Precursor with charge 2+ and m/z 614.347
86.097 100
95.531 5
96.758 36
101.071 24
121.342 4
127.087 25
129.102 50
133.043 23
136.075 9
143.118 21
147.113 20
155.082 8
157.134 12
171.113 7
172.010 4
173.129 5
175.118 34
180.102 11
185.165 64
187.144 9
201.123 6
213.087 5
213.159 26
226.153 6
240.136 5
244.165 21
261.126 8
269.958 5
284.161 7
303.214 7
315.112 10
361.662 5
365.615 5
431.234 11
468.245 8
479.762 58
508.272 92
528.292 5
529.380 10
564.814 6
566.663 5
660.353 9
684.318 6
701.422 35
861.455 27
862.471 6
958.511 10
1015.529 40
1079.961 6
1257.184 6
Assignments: 86.097 [immonium L/I] | 127.087 [internal GP-CO] | 133.043 [immonium C(cam)] | 143.118 [internal LG-CO] | 155.082 [internal GP] | 171.113 [internal LG] | 175.118 [y(1)] | 185.165 [a(2)] | 213.159 [b(2)] | 303.214 [y(2)] | 315.112 [internal GPC(cam)] | 431.234 [y(7)^2] | 479.762 [y(8)^2] | 508.272 [y(9)^2] | 529.380 [y(4)] | 564.814 [y(10)^2] | 701.422 [y(6)] | 861.455 [y(7)] | 958.511 [y(8)] | 1015.529 [y(9)]
Peptide: VLGPC(cam)GDILKR (secure, 99%)
Formula: C53H94N16O15S; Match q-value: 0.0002; Source protein: cAMP-dependent protein kinase regulatory subunit (TRIADDRAFT_37279, B3RMG4); Protein positions: 359-369

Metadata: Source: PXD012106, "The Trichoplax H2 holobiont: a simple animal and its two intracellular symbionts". Sample organism: Trichoplax sp. H2. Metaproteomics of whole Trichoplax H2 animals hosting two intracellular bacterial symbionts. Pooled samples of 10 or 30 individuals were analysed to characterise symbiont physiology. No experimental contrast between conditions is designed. Experimental condition: material: whole animals. Proteolytic enzyme: trypsin. The peptide ions were fragmented by HCD; the mass spectrometer was Q Exactive.